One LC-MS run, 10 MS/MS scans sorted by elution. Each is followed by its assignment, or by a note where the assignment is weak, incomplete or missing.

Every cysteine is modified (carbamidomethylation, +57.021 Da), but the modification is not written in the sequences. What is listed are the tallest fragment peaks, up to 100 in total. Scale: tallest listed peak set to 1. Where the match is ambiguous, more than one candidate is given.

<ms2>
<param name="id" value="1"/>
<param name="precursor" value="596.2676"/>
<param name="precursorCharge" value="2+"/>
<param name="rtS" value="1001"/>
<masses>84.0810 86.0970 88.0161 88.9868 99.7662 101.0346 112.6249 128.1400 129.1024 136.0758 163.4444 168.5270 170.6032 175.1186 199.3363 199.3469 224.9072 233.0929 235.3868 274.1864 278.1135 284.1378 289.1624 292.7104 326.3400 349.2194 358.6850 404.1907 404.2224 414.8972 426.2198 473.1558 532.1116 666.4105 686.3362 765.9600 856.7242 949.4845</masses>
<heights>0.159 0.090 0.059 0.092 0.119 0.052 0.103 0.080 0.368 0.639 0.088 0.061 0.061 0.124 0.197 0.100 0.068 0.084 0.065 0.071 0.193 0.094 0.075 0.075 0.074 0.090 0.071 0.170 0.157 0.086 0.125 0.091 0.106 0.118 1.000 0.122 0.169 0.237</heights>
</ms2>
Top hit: YNNNPYHNR (very high)
Mods: none
Chemical formula: C51H70N18O16
Calculated monoisotopic mass: 1190.5217 Da
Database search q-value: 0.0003
Measured neutral mass: 1190.521 Da
Peak identities:
ion	m/z
y1 +R	175.1186
y2 +N	289.1624
y3 +H	426.2198
y5 +PY	686.3362
b2 +YN	278.1135
immonium Y	136.0758

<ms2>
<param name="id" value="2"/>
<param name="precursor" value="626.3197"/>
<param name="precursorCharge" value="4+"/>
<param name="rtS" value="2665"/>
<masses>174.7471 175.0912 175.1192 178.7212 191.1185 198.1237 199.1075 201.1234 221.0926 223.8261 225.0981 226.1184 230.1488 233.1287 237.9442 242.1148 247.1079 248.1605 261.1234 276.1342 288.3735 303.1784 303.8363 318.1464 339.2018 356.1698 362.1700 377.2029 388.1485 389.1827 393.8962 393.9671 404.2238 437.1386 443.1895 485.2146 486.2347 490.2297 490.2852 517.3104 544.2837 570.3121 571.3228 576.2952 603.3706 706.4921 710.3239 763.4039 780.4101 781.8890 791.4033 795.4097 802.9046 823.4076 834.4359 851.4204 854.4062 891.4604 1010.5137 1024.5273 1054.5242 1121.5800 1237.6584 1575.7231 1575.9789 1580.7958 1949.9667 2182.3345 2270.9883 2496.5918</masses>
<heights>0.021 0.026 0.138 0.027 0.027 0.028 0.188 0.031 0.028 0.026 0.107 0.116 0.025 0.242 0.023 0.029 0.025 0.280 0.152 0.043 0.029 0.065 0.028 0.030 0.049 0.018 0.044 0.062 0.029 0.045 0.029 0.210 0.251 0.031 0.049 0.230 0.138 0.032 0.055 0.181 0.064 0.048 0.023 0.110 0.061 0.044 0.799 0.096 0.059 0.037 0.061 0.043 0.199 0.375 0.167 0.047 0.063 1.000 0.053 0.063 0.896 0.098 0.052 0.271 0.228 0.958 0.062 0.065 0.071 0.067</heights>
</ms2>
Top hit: SHPYPQIVPGSSNPPFPRPGSQR (high)
Mods: none
Chemical formula: C112H168N34O32
Calculated monoisotopic mass: 2501.2564 Da
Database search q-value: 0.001
Source protein: C2H2-type domain-containing protein (A0A5K4F108)
Measured neutral mass: 2501.250 Da
Peak identities:
ion	m/z
y1 +R	175.1192
y2 +Q	303.1784
y5 +PGS	544.2837
y15	1580.7958
b2 +SH	225.0981
b4 +PY	485.2146
b6 +PQ	710.3239
b7 +I	823.4076
y7-NH3	780.4101
y9-NH3	1024.5273
y10-NH3	1121.5800
y15-H2O(2+)	781.8890
a7	795.4097
internal PGS	242.1148
internal PQI	339.2018
internal YPQ	389.1827
internal PGSSN	443.1895
internal PYPQ	486.2347

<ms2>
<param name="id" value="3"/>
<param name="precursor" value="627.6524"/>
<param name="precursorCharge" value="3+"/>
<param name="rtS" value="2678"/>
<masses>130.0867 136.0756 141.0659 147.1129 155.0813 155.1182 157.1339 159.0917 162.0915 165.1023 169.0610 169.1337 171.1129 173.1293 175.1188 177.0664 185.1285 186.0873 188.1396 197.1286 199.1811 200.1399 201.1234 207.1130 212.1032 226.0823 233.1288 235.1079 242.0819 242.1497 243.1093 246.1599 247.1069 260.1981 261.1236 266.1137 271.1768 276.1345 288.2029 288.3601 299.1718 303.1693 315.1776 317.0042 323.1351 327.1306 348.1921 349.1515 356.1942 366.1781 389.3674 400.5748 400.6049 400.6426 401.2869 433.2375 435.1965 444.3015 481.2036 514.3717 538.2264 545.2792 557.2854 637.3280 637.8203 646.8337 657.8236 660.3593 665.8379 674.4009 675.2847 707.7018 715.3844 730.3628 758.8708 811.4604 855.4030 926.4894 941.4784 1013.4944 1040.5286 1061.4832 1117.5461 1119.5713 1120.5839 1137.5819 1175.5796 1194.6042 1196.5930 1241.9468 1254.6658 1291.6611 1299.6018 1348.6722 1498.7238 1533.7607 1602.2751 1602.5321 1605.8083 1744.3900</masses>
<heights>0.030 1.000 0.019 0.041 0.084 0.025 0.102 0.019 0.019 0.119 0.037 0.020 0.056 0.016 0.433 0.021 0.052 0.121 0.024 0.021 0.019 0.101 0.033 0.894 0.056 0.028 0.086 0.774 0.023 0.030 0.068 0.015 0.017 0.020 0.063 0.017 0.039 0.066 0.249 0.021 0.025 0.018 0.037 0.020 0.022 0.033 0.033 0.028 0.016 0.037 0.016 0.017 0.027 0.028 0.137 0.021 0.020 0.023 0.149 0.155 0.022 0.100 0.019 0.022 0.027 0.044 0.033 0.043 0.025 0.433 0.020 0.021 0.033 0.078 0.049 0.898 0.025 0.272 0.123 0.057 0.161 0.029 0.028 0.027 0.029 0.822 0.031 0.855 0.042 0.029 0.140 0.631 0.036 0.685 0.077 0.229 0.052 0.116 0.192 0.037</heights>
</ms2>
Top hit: YAIGQGPGPNDHCLIIR (very high)
Mods: only the fixed ones
Chemical formula: C82H129N25O24S
Calculated monoisotopic mass: 1879.9363 Da
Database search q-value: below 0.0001
Measured neutral mass: 1879.935 Da
Peak identities:
ion	m/z
y1 +R	175.1188
y2 +I	288.2029
y3 +I	401.2869
y4 +L	514.3717
y5 +C	674.4009
y6 +H	811.4604
y7 +D	926.4894
y8 +N	1040.5286
y9 +P	1137.5819
y10 +G	1194.6042
y11 +P	1291.6611
y12 +G	1348.6722
y14 +GQ	1533.7607
b2 +YA	235.1079
b3 +I	348.1921
y2-NH3	271.1768
y9-H2O	1119.5713
y11-H2O(2+)	637.3280
y11-NH3(2+)	637.8203
y12-H2O(2+)	665.8379
y13-NH3(2+)	730.3628
y14-NH3(2+)	758.8708
b13-H2O(2+)	675.2847
a2	207.1130
internal GP	155.0813
internal AI-CO	157.1339
internal IG	171.1129
internal AI	185.1285
internal GQ	186.0873
internal PN	212.1032
internal AIG	242.1497
internal GQG	243.1093
internal IGQ	299.1718
internal PND	327.1306
internal IGQG	356.1942
internal PGPN	366.1781
internal PGPND	481.2036
immonium Y	136.0756
y9-H2O 13C	1120.5839

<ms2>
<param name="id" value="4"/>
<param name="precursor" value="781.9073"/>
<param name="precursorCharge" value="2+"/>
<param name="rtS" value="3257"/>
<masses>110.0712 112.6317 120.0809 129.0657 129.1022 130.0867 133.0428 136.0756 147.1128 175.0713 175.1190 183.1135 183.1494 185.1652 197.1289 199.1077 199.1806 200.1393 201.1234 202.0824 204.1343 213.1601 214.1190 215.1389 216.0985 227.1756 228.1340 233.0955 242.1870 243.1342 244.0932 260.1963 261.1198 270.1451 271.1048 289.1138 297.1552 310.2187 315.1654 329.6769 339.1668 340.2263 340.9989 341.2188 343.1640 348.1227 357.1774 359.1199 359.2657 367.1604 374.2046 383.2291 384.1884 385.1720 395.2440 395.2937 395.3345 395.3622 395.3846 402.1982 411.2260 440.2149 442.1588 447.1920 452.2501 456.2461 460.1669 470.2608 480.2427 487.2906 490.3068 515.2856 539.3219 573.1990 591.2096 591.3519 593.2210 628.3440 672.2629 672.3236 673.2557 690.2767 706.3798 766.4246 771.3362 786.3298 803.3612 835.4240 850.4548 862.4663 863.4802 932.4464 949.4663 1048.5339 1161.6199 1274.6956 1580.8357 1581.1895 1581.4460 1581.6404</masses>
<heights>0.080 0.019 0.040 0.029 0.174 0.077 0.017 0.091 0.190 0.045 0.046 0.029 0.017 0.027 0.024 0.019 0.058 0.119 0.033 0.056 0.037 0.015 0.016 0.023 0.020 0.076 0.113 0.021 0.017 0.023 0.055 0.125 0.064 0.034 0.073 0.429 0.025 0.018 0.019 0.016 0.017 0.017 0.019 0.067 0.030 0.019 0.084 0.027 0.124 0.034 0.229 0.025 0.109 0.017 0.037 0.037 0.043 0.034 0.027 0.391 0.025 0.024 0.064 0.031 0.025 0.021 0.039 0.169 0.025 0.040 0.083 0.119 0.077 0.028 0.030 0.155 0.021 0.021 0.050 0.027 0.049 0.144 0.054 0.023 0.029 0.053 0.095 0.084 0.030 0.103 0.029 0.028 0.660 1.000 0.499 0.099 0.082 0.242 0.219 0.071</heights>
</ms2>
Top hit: SSNLLVNEDTMVLK (very high)
Mods: none
Chemical formula: C66H115N17O24S
Calculated monoisotopic mass: 1561.8022 Da
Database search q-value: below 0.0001
Source protein: Serine/threonine kinase (A0A3Q0KQK0)
Measured neutral mass: 1561.800 Da
Peak identities:
ion	m/z
y1 +K	147.1128
y2 +L	260.1963
y3 +V	359.2657
y4 +M	490.3068
y5 +T	591.3519
y6 +D	706.3798
y7 +E	835.4240
y8 +N	949.4663
y9 +V	1048.5339
y10 +L	1161.6199
y11 +L	1274.6956
b2 +SS	175.0713
b3 +N	289.1138
b4 +L	402.1982
b5 +L	515.2856
y1-H2O	129.1022
y1-NH3	130.0867
y2-H2O	242.1870
y8-NH3	932.4464
b3-H2O	271.1048
b4-H2O	384.1884
b4-NH3	385.1720
a3	261.1198
a4	374.2046
a5	487.2906
internal LV-CO	185.1652
internal LL-CO	199.1806
internal NL-CO	200.1393
internal SN	202.0824
internal LV	213.1601
internal VN	214.1190
internal NE-CO	216.0985
internal LL	227.1756
internal NL	228.1340
internal TM	233.0955
internal NE	244.0932
internal SNL-H2O	297.1552
internal SNL	315.1654
internal NLL	341.2188
internal VNE	343.1640
internal DTM	348.1227
internal NED	359.1199
internal DTMV	447.1920
internal LVNE	456.2461
internal NEDT	460.1669

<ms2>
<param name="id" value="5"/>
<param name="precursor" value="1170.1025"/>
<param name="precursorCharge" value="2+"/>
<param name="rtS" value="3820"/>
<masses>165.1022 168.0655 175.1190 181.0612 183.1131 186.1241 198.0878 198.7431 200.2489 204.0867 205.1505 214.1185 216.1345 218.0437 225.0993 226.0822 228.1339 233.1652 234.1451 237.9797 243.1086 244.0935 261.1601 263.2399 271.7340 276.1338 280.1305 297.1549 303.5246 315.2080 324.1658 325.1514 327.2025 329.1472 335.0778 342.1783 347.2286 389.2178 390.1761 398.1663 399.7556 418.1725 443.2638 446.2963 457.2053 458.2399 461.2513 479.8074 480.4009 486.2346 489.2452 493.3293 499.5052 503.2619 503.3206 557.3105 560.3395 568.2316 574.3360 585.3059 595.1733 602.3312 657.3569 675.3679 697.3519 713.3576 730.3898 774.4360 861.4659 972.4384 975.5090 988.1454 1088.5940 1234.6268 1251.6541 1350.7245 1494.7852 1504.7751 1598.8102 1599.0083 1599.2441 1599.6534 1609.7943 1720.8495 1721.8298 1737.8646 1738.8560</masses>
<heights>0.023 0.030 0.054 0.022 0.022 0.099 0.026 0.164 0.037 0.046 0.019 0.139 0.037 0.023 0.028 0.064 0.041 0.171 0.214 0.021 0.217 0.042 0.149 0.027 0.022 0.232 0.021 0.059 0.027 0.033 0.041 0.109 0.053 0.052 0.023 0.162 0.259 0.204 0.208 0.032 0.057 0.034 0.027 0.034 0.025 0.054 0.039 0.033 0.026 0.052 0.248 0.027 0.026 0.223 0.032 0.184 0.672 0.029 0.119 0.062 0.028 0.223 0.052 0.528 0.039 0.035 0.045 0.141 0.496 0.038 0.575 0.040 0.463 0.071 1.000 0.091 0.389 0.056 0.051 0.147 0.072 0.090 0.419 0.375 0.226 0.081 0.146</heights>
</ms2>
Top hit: IFQNVQDGSVYLNSVDGGVLSK (very high)
Mods: none
Chemical formula: C103H163N27O35
Calculated monoisotopic mass: 2338.1805 Da
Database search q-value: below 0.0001
Source protein: Ras-related protein Rab-14 (C4PY91)
Measured neutral mass: 2338.190 Da
Peak identities:
ion	m/z
y2 +SK	234.1451
y3 +L	347.2286
y4 +V	446.2963
y5 +G	503.3206
y6 +G	560.3395
y7 +D	675.3679
y8 +V	774.4360
y9 +S	861.4659
y10 +N	975.5090
y11 +L	1088.5940
y12 +Y	1251.6541
y13 +V	1350.7245
y15 +GS	1494.7852
y16 +D	1609.7943
y17 +Q	1737.8646
b2 +IF	261.1601
b3 +Q	389.2178
b4 +N	503.2619
b5 +V	602.3312
b6 +Q	730.3898
y2-H2O	216.1345
y7-H2O	657.3569
y12-NH3	1234.6268
y17-NH3	1720.8495
b4-NH3	486.2346
b5-NH3	585.3059
b6-NH3	713.3576
b9-NH3	972.4384
a2	233.1652
a5	574.3360
internal NV-CO	186.1241
internal NV	214.1185
internal VQ	228.1339
internal QN	243.1086
internal QD	244.0935
internal FQ	276.1338
internal GGVL	327.2025
internal VDGG	329.1472
internal QNV	342.1783
internal FQN	390.1761
internal NVQD	457.2053
internal FQNV	489.2452
y17 13C	1738.8560

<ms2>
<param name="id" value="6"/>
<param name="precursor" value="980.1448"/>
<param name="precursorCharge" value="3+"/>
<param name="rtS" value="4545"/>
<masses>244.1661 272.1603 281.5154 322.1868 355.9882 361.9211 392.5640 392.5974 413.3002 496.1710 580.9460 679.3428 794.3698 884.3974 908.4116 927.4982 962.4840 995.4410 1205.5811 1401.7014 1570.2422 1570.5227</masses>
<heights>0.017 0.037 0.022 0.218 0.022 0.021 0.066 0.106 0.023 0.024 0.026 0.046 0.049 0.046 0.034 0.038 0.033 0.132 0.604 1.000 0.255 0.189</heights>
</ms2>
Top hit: TVATSTFNLMNGNSVPVPLSNDLEDFR (high)
Mods: none
Chemical formula: C127H200N34O44S
Calculated monoisotopic mass: 2937.4178 Da
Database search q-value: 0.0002
Source protein: Caprin-1 (G4VEP8)
Measured neutral mass: 2937.413 Da
Peak identities:
ion	m/z
y2 +FR	322.1868
y5 +LED	679.3428
y6 +D	794.3698
y7 +N	908.4116
y8 +S	995.4410
y10 +PL	1205.5811
y12 +PV	1401.7014
b3 +TVA	272.1603
a3	244.1661

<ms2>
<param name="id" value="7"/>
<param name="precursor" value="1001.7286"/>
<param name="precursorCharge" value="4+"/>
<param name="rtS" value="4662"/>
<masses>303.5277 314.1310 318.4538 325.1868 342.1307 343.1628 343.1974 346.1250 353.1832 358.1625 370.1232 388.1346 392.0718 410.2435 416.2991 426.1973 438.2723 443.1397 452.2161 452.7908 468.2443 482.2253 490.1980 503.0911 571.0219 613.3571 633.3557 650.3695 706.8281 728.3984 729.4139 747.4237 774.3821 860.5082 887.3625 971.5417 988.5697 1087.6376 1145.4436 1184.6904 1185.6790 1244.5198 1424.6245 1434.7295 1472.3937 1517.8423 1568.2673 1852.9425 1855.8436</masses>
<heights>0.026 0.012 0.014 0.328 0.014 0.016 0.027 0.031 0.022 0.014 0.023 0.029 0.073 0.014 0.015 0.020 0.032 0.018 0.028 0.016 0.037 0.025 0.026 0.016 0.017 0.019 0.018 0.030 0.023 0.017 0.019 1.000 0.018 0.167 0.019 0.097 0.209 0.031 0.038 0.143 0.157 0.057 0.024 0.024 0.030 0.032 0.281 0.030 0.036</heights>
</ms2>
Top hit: EAGIEEEEEEVIEKEIM[+15.9949]NLDTEDEPVQIPSTTTLK (high)
Mods: oxidation on M17
Chemical formula: C169H275N39O70S
Calculated monoisotopic mass: 4002.8879 Da
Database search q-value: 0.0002
Measured neutral mass: 4002.885 Da
Peak identities:
ion	m/z
y6	650.3695
y7 +P	747.4237
y8 +I	860.5082
y9 +Q	988.5697
y10 +V	1087.6376
y11 +P	1184.6904
b8	887.3625
b10 +EE	1145.4436
b11 +V	1244.5198
y7-H2O	729.4139
y9-NH3	971.5417
b4-H2O	353.1832
b5-H2O	482.2253
internal PVQ	325.1868
internal DEP	342.1307
internal NLD	343.1628
internal DTE	346.1250
internal EEV	358.1625
internal EEE-H2O	370.1232
internal EEE	388.1346
internal PVQI	438.2723
internal M[+15.9949]NLD	490.1980

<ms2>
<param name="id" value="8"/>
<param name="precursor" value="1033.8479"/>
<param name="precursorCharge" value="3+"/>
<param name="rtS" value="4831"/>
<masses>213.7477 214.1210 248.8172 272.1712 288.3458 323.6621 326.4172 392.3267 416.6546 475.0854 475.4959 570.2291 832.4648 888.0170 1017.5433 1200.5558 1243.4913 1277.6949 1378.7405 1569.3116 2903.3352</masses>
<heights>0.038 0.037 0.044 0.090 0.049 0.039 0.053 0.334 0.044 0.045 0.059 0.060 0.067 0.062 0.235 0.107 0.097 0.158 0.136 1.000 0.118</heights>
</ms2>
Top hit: ANTM[+15.9949]TAPFKQMENIQTFLNAAVAYGVPR (very low) or ANTMTAPFKQM[+15.9949]ENIQTFLNAAVAYGVPR (very low)
The fragments leave the site open.
Measured neutral mass: 3098.522 Da
Peak identities, assuming the first:
ion	m/z
y2 +PR	272.1712
y8	832.4648
y10 +NA	1017.5433
y12 +FL	1277.6949
y13 +T	1378.7405

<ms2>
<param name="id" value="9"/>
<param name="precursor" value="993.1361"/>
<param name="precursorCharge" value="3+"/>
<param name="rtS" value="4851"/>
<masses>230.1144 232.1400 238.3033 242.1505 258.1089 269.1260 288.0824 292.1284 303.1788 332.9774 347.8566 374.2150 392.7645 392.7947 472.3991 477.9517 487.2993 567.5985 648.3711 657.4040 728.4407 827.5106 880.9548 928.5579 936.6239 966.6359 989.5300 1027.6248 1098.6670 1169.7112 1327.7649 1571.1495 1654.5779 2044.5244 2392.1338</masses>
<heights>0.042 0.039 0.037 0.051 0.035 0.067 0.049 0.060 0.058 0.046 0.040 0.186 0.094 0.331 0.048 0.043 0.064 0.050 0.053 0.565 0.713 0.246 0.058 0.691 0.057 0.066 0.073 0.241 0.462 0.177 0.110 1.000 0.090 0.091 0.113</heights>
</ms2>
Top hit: YQDSYCTFNDDIQGTAAVTVAGLLAAGR (high)
Mods: only the fixed ones
Chemical formula: C128H197N35O45S
Calculated monoisotopic mass: 2976.3924 Da
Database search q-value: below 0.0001
Measured neutral mass: 2976.386 Da
Peak identities:
ion	m/z
y2 +GR	232.1400
y3 +A	303.1788
y4 +A	374.2150
y5 +L	487.2993
y7 +GL	657.4040
y8 +A	728.4407
y9 +V	827.5106
y10 +T	928.5579
y11 +V	1027.6248
y12 +A	1098.6670
y13 +A	1169.7112
y15 +GT	1327.7649
b2 +YQ	292.1284
internal GTA	230.1144
internal IQ	242.1505

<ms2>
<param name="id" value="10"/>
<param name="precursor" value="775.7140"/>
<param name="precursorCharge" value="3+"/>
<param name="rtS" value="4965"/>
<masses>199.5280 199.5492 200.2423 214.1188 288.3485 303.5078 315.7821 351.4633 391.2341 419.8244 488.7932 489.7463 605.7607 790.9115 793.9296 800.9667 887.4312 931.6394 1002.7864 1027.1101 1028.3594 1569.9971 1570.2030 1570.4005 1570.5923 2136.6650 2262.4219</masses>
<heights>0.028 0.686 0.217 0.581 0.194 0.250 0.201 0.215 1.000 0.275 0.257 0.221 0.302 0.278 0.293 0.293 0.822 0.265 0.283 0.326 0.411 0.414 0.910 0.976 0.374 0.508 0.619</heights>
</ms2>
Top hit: VNICNVEVLDNPASFFDPFK (low)
Measured neutral mass: 2324.120 Da
Peak identities:
ion	m/z
y3 +PFK	391.2341
y7	887.4312
b2 +VN	214.1188

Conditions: The biological material was derived from Schistosoma mansoni. Experimental condition: material: esophageal fragment; time: adult, 45 days after mouse infection. The protein sample was treated with trypsin for digestion.